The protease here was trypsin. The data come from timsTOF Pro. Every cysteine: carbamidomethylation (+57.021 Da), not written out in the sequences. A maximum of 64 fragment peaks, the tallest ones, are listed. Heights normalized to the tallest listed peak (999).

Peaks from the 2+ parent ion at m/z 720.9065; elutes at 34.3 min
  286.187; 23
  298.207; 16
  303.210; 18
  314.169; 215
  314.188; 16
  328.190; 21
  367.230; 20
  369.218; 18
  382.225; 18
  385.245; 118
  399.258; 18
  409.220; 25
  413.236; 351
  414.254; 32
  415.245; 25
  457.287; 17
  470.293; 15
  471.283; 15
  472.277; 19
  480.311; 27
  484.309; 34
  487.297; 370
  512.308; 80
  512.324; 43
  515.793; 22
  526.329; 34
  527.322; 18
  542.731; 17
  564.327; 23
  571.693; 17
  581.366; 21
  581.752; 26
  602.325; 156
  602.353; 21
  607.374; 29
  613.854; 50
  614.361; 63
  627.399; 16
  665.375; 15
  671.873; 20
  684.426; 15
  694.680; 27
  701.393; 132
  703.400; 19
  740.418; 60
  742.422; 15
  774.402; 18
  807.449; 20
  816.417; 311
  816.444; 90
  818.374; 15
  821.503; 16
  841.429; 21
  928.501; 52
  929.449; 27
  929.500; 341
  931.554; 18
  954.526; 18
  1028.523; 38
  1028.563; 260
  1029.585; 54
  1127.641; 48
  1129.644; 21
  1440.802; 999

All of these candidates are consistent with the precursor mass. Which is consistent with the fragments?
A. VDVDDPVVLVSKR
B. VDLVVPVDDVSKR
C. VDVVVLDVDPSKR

Choose C, VDVVVLDVDPSKR. Matched b and y fragment ions: 5 for A, 4 for B and 15 for C.

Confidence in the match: secure
Fragment annotation: y2 at 303.21; y4 at 487.30; y5 at 602.33; y6 at 701.39; y7 at 816.42; y8 at 929.50; y9 at 1028.56; y10 at 1127.64; y10^2+ at 564.33; y11^2+ at 613.85; b3 at 314.17; b4 at 413.24; b5 at 512.31; b7 at 740.42; b9 at 954.53; y2-17 at 286.19; b6-18 at 607.37; a4 at 385.25; a5 at 484.31; p at 1440.80